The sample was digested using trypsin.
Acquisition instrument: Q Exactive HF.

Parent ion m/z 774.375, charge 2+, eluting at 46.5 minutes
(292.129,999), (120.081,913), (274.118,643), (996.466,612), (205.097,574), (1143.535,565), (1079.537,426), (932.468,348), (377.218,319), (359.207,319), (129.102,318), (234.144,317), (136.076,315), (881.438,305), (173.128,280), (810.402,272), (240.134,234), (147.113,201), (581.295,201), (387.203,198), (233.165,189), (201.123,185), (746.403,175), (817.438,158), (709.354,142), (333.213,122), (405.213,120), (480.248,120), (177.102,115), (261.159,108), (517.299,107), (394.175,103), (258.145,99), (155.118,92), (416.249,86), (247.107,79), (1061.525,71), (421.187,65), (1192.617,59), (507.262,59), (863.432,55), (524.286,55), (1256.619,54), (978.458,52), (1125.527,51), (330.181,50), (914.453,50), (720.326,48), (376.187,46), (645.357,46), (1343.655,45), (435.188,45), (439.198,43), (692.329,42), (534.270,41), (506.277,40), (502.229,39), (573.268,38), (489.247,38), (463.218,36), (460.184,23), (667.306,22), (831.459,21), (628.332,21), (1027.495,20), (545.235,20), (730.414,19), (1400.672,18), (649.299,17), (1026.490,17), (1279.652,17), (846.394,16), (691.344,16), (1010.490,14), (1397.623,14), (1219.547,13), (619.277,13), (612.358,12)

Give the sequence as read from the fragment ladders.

Precursor: m/z 774.375; charge: 2+; neutral mass: 1546.735 Da.

Starting from water plus a proton (19.018), the y series reads from the C-terminus:
y1 147.113: +128.095 = K
y2 234.144: +87.031 = S
y3 333.213: +99.069 = V
y4 480.248: +147.035 = M(+15.99)
y5 581.295: +101.047 = T
y6 709.354: +128.059 = Q
y7 810.402: +101.048 = T
y8 881.438: +71.036 = A
y9 996.466: +115.028 = D
y10 1143.535: +147.069 = F
y11 1256.619: +113.084 = L/I
y12 1343.655: +87.036 = S
y13 1400.672: +57.017 = G
Whole peptide (MH+) minus the last y ion: 147.07 = F

b ions: N-terminus first, starting mass one proton (1.007):
b2 205.097: +204.090 = a gap that fits F + G (order open)
b3 292.129: +87.032 = S
b4 405.213: +113.084 = L/I
b6 667.306: +262.093 = a gap that fits D + F, or M + M (order open)

Match = FGSLFDATQTM[Oxidation]VSK, mass (calc.) = 1546.734 Da. Caveat: nothing in these steps tells L from I.

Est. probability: 0.99
Peak labels:
120.081  immonium F
129.102  y1-H2O
147.113  y1
173.128  internal-SL-CO
177.102  a2
201.123  internal-SL
205.097  b2
233.165  internal-LF-CO
234.144  y2
240.134  internal-GSL-H2O
258.145  internal-GSL
261.159  internal-LF
274.118  b3-H2O
292.129  b3
333.213  y3
376.187  internal-LFD
377.218  a4
387.203  b4-H2O
405.213  b4
416.249  y4-CH4SO
435.188  internal-FDAT
463.218  y4-NH3
480.248  y4
517.299  y5-CH4SO
534.270  b5-H2O
581.295  y5
645.357  y6-CH4SO
649.299  b6-H2O
667.306  b6
691.344  y6-H2O
692.329  y6-NH3
709.354  y6
746.403  y7-CH4SO
810.402  y7
817.438  y8-CH4SO
863.432  y8-H2O
881.438  y8
932.468  y9-CH4SO
978.458  y9-H2O
996.466  y9
1079.537  y10-CH4SO
1125.527  y10-H2O
1143.535  y10
1192.617  y11-CH4SO
1256.619  y11
1279.652  y12-CH4SO
1343.655  y12
1400.672  y13